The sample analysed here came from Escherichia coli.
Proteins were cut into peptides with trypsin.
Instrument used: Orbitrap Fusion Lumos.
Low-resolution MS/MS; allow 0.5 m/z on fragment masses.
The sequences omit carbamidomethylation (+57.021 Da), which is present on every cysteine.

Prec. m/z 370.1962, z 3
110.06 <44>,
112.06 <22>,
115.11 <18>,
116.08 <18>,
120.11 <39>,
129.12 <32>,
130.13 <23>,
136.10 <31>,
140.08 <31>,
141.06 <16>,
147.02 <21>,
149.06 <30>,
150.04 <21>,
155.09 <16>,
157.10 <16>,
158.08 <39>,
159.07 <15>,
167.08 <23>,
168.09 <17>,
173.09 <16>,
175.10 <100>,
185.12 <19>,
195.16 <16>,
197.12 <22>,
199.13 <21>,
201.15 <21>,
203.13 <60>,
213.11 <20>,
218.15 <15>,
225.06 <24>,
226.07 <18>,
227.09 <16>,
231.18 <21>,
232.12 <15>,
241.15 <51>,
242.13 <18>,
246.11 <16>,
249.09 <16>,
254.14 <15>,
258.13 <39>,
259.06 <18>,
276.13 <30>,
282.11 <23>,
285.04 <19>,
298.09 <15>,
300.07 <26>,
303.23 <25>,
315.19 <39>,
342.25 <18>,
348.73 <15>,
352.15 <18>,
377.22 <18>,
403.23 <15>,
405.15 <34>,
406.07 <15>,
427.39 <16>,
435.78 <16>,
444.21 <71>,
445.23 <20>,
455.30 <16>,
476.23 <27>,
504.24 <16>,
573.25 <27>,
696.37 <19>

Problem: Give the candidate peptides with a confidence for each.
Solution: TRFVAEETR
Probability correct: 95%

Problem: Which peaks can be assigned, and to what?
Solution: 175.10 [y1]; 203.13 [b3^2 or y3^2]; 241.15 [b2-NH3]; 120.11 [imm(F)]; 258.13 [b2]; 405.15 [y3 or b3]; 276.13 [y2]; 303.23 [y5^2]; 377.22 [a3]; 504.24 [b4 or y8^2]; 157.10 [y1-H2O]